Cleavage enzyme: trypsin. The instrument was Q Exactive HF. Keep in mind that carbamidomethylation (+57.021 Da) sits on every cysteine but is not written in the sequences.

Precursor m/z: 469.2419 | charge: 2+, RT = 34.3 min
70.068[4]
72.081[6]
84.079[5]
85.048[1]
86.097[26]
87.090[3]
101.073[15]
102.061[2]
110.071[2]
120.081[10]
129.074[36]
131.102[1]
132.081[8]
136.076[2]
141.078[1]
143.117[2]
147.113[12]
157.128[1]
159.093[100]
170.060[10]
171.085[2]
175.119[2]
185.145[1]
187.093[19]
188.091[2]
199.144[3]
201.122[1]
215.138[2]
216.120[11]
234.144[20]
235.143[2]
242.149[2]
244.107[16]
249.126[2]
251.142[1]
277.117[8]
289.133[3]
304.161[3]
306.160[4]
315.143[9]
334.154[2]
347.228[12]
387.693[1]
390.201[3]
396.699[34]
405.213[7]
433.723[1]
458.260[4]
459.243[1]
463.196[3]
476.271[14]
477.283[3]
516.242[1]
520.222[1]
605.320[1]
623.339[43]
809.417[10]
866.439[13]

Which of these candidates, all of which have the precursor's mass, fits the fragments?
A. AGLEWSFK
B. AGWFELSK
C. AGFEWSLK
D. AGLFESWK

Option: B; peptide: AGWFELSK.

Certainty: high, 99%
Annotation: 147.113 (y1+); 234.144 (y2+); 347.228 (y3+); 476.271 (y4+); 623.339 (y5+); 809.417 (y6+); 405.213 (y6++); 866.439 (y7+); 433.723 (y7++); 315.143 (b3+); 458.260 (y4-H2O+); 459.243 (y4-NH3+); 396.699 (y6-NH3++); 201.122 (internal LS); 244.107 (internal GW); 277.117 (internal FE); 306.160 (internal WF-CO); 334.154 (internal WF); 390.201 (internal FEL); 463.196 (internal WFE); 86.097 (imm. L/I); 120.081 (imm. F); 159.093 (imm. W)